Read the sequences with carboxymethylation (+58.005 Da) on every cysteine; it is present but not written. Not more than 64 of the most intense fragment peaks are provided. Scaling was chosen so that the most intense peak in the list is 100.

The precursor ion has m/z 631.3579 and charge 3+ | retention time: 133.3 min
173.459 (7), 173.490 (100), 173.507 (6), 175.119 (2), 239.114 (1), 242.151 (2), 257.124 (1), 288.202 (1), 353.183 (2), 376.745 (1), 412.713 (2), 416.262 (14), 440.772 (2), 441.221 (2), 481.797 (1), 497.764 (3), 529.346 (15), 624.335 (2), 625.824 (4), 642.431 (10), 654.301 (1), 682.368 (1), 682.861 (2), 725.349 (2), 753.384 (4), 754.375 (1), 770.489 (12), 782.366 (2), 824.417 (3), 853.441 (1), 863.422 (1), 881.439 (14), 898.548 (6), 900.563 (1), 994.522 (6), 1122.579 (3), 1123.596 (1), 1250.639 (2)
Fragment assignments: 529.346 -> y5; 416.262 -> y4; 881.439 -> b10; 770.489 -> y7; 642.431 -> y6; 994.522 -> b11; 898.548 -> y8; 753.384 -> b8; 824.417 -> b9; 1122.579 -> b12; 1250.639 -> b13; 242.151 -> internal-LGA; 175.119 -> y1; 624.335 -> b7; 863.422 -> b10-H2O; 288.202 -> y2; 853.441 -> a10
Ranking:
#1 VPADLGAEAGLQQLLGALR | 0.98
Mods: none | Elemental formula: C83H142N24O26 | Theoretical neutral mass: 1891.0527 Da | Error: -0.4 ppm | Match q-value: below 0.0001 | Neutral mass: 1891.052 Da | Residues the ladder does not order: V1-A7, G16-A17

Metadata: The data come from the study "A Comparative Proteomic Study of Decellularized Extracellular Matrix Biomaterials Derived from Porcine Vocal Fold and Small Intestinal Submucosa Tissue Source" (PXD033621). The sample material stems from Sus scrofa. Experimental condition: material: vocal fold; treatment: native (not decellularized). The enzyme used for digestion was trypsin. Measured on Orbitrap Fusion.